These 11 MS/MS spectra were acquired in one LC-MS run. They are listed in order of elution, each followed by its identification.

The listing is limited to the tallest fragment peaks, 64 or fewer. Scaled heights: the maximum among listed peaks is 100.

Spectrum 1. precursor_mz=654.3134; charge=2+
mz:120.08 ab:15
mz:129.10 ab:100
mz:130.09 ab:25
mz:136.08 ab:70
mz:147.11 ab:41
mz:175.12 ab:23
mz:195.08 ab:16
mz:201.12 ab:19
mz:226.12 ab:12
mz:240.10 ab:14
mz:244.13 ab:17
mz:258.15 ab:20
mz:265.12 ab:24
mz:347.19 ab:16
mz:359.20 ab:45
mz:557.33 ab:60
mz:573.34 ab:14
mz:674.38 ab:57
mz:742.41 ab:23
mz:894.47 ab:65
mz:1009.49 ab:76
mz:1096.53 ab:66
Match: NPSDGYTTLPSR
Confidence: 99%
Monoisotopic mass: 1306.6153 Da; Bond coverage: 7 of 11; From protein: non-specific serine/threonine protein kinase (A0A3Q7I6I9)
Peaks accounted for:
m/z 175.12: y(1)
m/z 359.20: y(3)
m/z 573.34: y(5)
m/z 674.38: y(6)
m/z 894.47: y(8)
m/z 1009.49: y(9)
m/z 1096.53: y(10)
m/z 195.08: b(2)-17
m/z 265.12: YT internal
m/z 136.08: immonium Y

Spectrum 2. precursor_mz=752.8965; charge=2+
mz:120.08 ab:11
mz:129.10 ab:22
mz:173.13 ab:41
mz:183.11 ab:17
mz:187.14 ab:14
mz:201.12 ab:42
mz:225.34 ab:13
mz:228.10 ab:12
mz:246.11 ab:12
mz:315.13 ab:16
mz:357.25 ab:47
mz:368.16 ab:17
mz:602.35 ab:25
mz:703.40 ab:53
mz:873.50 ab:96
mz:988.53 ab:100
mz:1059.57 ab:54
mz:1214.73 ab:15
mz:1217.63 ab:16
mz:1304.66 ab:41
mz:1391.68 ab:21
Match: ISSGTADGLTTGSPIK
Confidence: 99%
Monoisotopic mass: 1503.7781 Da; Bond coverage: 9 of 15
Peaks accounted for:
m/z 357.25: y(3)
m/z 602.35: y(6)
m/z 703.40: y(7)
m/z 873.50: y(9)
m/z 988.53: y(10)
m/z 1059.57: y(11)
m/z 1217.63: y(13)
m/z 1304.66: y(14)
m/z 1391.68: y(15)
m/z 201.12: b(2)
m/z 129.10: y(1)-18
m/z 183.11: b(2)-18
m/z 173.13: a(2)
m/z 228.10: SGT-18 internal
m/z 246.11: SGT internal

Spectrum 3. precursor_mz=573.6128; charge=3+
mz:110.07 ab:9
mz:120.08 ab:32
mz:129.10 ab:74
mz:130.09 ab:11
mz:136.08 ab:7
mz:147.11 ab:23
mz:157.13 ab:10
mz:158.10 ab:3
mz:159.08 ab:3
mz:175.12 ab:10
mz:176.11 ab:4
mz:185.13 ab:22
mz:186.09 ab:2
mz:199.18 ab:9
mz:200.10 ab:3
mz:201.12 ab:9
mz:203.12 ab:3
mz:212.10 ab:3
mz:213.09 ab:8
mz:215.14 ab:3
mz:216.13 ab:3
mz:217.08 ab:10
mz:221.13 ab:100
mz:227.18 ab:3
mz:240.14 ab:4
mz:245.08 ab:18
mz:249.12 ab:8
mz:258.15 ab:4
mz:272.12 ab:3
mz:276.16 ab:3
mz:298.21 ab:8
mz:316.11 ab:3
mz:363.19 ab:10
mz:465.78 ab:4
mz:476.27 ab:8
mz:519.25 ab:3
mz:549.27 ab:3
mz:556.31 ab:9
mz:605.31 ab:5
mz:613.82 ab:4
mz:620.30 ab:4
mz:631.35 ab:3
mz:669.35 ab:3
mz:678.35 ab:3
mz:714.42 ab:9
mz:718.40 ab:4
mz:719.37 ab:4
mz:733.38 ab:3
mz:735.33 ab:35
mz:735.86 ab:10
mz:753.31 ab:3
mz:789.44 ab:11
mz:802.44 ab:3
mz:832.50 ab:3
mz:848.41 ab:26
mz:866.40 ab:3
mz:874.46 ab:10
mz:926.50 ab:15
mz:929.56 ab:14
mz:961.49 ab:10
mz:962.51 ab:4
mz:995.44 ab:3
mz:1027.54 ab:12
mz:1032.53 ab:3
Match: TFDEAQTHALELSEK
Confidence: 99%
Monoisotopic mass: 1717.8159 Da; Bond coverage: 12 of 14; From protein: Threonine dehydratase 2 biosynthetic, chloroplastic (TD2, P25306)
Peaks accounted for:
m/z 147.11: y(1)
m/z 276.16: y(2)
m/z 363.19: y(3)
m/z 476.27: y(4)
m/z 605.31: y(5)
m/z 718.40: y(6)
m/z 789.44: y(7)
m/z 926.50: y(8)
m/z 1027.54: y(9)
m/z 613.82: y(11)^2
m/z 678.35: y(12)^2
m/z 735.86: y(13)^2
m/z 249.12: b(2)
m/z 129.10: y(1)-18
m/z 130.09: y(1)-17
m/z 258.15: y(2)-18
m/z 221.13: a(2)
m/z 157.13: AL-28 internal
m/z 185.13: AL internal
m/z 200.10: AQ internal
m/z 201.12: LS internal
m/z 217.08: SE internal
m/z 245.08: DE internal
m/z 316.11: DEA internal
m/z 110.07: immonium H
m/z 120.08: immonium F

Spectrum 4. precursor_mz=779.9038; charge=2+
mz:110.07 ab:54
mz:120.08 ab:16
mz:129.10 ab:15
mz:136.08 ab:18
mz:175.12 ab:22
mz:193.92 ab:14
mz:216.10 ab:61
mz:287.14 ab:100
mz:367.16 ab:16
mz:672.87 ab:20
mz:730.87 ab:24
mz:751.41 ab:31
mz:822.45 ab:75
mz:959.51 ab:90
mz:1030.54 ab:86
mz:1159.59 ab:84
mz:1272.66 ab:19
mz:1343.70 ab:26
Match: SQALEAHAASFASIR
Confidence: 99%
Monoisotopic mass: 1557.7900 Da; Bond coverage: 8 of 14; From protein: Clathrin heavy chain (A0A3Q7GJG3)
Peaks accounted for:
m/z 175.12: y(1)
m/z 751.41: y(7)
m/z 822.45: y(8)
m/z 959.51: y(9)
m/z 1030.54: y(10)
m/z 1159.59: y(11)
m/z 1272.66: y(12)
m/z 1343.70: y(13)
m/z 216.10: b(2)
m/z 287.14: b(3)
m/z 110.07: immonium H
m/z 120.08: immonium F

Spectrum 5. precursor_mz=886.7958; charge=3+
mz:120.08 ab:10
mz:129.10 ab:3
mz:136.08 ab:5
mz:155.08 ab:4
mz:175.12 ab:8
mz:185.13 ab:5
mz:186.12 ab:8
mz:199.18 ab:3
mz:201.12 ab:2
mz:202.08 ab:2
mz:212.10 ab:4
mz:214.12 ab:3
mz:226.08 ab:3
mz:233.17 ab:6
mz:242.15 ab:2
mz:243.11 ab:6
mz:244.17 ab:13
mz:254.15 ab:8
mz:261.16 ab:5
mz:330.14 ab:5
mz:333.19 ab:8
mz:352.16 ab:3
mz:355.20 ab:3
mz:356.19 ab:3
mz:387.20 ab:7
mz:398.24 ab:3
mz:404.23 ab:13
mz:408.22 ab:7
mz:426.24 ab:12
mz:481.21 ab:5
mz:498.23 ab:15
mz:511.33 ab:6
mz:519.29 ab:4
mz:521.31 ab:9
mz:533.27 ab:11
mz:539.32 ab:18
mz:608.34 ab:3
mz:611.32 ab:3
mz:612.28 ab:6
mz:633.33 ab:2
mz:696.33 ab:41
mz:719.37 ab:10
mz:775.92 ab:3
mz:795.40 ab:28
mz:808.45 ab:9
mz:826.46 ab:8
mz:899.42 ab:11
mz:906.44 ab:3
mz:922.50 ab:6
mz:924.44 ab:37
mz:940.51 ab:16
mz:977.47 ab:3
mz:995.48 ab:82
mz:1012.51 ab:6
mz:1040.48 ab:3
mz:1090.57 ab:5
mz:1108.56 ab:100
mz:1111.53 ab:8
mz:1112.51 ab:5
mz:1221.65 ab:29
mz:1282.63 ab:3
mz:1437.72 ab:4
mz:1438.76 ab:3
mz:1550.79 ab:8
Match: ATGPVISTVNPASNQIIAEVYEASAR
Confidence: 99%
Monoisotopic mass: 2657.3661 Da; Bond coverage: 14 of 25; From protein: aldehyde dehydrogenase (NAD(+)) (A0A3Q7GM08)
Peaks accounted for:
m/z 175.12: y(1)
m/z 333.19: y(3)
m/z 404.23: y(4)
m/z 533.27: y(5)
m/z 696.33: y(6)
m/z 795.40: y(7)
m/z 924.44: y(8)
m/z 995.48: y(9)
m/z 1108.56: y(10)
m/z 1221.65: y(11)
m/z 426.24: b(5)
m/z 539.32: b(6)
m/z 826.46: b(9)
m/z 940.51: b(10)
m/z 1437.72: b(15)
m/z 387.20: y(4)-17
m/z 906.44: y(8)-18
m/z 977.47: y(9)-18
m/z 155.08: b(2)-18
m/z 212.10: b(3)-18
m/z 408.22: b(5)-18
m/z 521.31: b(6)-18
m/z 608.34: b(7)-18
m/z 808.45: b(9)-18
m/z 922.50: b(10)-18
m/z 398.24: a(5)
m/z 511.33: a(6)
m/z 185.13: IA internal
m/z 186.12: VN-28 internal
m/z 201.12: IS internal
m/z 202.08: SN internal
m/z 214.12: VN internal
m/z 242.15: QI internal
m/z 243.11: NQ internal
m/z 254.15: GPV internal
m/z 330.14: SNQ internal
m/z 355.20: TGPV internal
m/z 356.19: NQI internal
m/z 498.23: PASNQ internal
m/z 611.32: PASNQI internal
m/z 136.08: immonium Y

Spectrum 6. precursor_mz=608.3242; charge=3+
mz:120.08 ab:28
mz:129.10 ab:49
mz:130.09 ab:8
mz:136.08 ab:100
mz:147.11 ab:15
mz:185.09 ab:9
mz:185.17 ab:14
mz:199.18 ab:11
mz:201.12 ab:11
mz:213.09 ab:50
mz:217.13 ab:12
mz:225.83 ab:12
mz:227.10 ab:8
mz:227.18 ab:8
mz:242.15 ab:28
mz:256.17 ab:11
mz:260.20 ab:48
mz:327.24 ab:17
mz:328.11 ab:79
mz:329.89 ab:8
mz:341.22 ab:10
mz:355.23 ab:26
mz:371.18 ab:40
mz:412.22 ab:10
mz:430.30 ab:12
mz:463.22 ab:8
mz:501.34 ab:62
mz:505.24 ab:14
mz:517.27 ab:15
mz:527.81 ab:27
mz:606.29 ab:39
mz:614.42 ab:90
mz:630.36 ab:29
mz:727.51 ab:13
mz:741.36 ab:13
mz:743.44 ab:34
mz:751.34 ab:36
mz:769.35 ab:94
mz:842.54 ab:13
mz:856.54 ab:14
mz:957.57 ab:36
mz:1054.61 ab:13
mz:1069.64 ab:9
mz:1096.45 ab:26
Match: GGFKDTYPDDILAAVLK
Confidence: 99%
Monoisotopic mass: 1821.9513 Da; Bond coverage: 11 of 16; From protein: acetyl-CoA C-acyltransferase (A0A3Q7I9A3)
Peaks accounted for:
m/z 147.11: y(1)
m/z 260.20: y(2)
m/z 430.30: y(4)
m/z 501.34: y(5)
m/z 614.42: y(6)
m/z 727.51: y(7)
m/z 842.54: y(8)
m/z 957.57: y(9)
m/z 1054.61: y(10)
m/z 527.81: y(10)^2
m/z 505.24: b(5)
m/z 606.29: b(6)
m/z 769.35: b(7)
m/z 1096.45: b(10)
m/z 129.10: y(1)-18
m/z 130.09: y(1)-17
m/z 751.34: b(7)-18
m/z 741.36: a(7)
m/z 185.09: PD-28 internal
m/z 213.09: PD internal
m/z 227.18: IL internal
m/z 242.15: AAV internal
m/z 256.17: LAA internal
m/z 328.11: PDD internal
m/z 355.23: LAAV internal
m/z 120.08: immonium F
m/z 136.08: immonium Y

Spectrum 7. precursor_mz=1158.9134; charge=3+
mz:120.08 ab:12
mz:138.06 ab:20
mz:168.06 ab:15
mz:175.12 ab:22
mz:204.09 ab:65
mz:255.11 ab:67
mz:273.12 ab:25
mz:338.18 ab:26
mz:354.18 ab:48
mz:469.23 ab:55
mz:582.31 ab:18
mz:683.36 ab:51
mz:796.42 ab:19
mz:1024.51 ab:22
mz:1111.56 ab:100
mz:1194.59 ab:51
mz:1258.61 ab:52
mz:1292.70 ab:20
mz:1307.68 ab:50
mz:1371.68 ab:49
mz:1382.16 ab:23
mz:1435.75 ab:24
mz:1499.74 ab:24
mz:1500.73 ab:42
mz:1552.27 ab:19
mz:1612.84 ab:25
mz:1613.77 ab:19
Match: NGTVLDLGSFGDKVETTQLQLM[Oxidation]SNNLTLMYR
Confidence: 90%
Monoisotopic mass: 3473.7171 Da; Bond coverage: 13 of 30; From protein: Polyphenol oxidase B, chloroplastic (Q08304)
Peaks accounted for:
m/z 175.12: y(1)
m/z 338.18: y(2)
m/z 469.23: y(3)
m/z 582.31: y(4)
m/z 683.36: y(5)
m/z 1024.51: y(8)
m/z 1111.56: y(9)
m/z 1258.61: y(10)
m/z 1371.68: y(11)
m/z 1499.74: y(12)
m/z 1612.84: y(13)
m/z 1552.27: y(27)^2
m/z 273.12: b(3)
m/z 1307.68: y(11)-64
m/z 1435.75: y(12)-64
m/z 255.11: b(3)-18
m/z 354.18: b(4)-18
m/z 120.08: immonium F

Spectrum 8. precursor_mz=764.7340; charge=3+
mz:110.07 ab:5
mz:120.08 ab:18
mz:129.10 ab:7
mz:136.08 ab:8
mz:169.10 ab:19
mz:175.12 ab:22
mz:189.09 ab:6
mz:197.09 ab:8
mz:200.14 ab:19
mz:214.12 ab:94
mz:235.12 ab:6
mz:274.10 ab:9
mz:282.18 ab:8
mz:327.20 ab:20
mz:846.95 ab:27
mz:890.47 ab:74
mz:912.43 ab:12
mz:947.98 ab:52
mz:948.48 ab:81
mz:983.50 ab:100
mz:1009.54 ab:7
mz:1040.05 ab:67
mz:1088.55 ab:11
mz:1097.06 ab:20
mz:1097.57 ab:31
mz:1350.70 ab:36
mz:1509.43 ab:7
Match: VNLADSSVRPLEVFMC[Carbamidomethyl]SIVR
Confidence: 90%
Monoisotopic mass: 2291.1766 Da; Bond coverage: 8 of 19; From protein: GTP-binding protein SAR1A (LOC101244805, A0A3Q7EH12)
Peaks accounted for:
m/z 175.12: y(1)
m/z 1350.70: y(11)
m/z 846.95: y(14)^2
m/z 890.47: y(15)^2
m/z 947.98: y(16)^2
m/z 983.50: y(17)^2
m/z 1040.05: y(18)^2
m/z 1097.06: y(19)^2
m/z 214.12: b(2)
m/z 327.20: b(3)
m/z 1088.55: y(19)-17^2
m/z 197.09: b(2)-17
m/z 274.10: ADS internal
m/z 120.08: immonium F
m/z 948.48: y(16)^2 isotope
m/z 1097.57: y(19)^2 isotope

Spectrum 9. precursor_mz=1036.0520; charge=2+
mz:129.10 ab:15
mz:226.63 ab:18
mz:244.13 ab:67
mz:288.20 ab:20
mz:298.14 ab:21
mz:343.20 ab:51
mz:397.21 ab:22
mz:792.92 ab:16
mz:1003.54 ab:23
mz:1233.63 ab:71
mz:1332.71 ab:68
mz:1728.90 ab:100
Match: DKVPAEVVTEIETAVSDLR
Confidence: 90%
Monoisotopic mass: 2070.0845 Da; Bond coverage: 6 of 18; From protein: Heat shock 70 kDa protein, mitochondrial (LOC101244620, A0A3Q7FBU5)
Peaks accounted for:
m/z 288.20: y(2)
m/z 1003.54: y(9)
m/z 1233.63: y(11)
m/z 1332.71: y(12)
m/z 1728.90: y(16)
m/z 244.13: b(2)
m/z 343.20: b(3)
m/z 298.14: PAE internal
m/z 397.21: VPAE internal

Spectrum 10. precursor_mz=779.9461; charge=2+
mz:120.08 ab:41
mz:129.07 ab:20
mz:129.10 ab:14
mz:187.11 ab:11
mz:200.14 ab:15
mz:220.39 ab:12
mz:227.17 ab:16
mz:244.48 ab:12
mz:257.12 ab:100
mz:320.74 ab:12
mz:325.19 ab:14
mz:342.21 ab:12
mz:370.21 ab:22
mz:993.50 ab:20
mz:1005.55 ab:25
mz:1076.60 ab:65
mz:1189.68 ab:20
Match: AGQLIALDFIEGAIK
Confidence: 90%
Monoisotopic mass: 1557.8766 Da; Bond coverage: 5 of 14
Peaks accounted for:
m/z 1005.55: y(9)
m/z 1076.60: y(10)
m/z 1189.68: y(11)
m/z 129.07: b(2)
m/z 257.12: b(3)
m/z 370.21: b(4)
m/z 129.10: y(1)-18
m/z 342.21: a(4)
m/z 227.17: LI internal
m/z 120.08: immonium F

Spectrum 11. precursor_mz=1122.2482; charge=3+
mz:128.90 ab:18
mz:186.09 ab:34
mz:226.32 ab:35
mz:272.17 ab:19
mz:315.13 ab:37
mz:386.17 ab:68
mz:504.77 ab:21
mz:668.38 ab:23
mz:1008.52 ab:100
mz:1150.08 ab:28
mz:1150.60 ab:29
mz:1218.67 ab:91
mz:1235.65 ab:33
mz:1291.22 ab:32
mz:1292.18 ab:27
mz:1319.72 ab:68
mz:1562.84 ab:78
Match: NAEAVEGLLGLGFGFVEVGSVTPIPQDGNPKPR
Confidence: 90%
Monoisotopic mass: 3363.7463 Da; Bond coverage: 9 of 32; From protein: Dihydroorotate dehydrogenase (quinone), mitochondrial (LOC101268785, A0A3Q7E9S8)
Peaks accounted for:
m/z 272.17: y(2)
m/z 668.38: y(6)
m/z 1008.52: y(9)
m/z 504.77: y(9)^2
m/z 1218.67: y(11)
m/z 1319.72: y(12)
m/z 1562.84: y(15)
m/z 186.09: b(2)
m/z 315.13: b(3)
m/z 386.17: b(4)

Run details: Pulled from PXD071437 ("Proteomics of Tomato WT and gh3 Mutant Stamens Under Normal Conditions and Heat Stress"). The sample was sourced from Solanum lycopersicum. Experimental condition: strain: Micro-Tom; material: stamens from 10 mm floral buds. The proteins underwent trypsin digestion. Instrument = Q Exactive.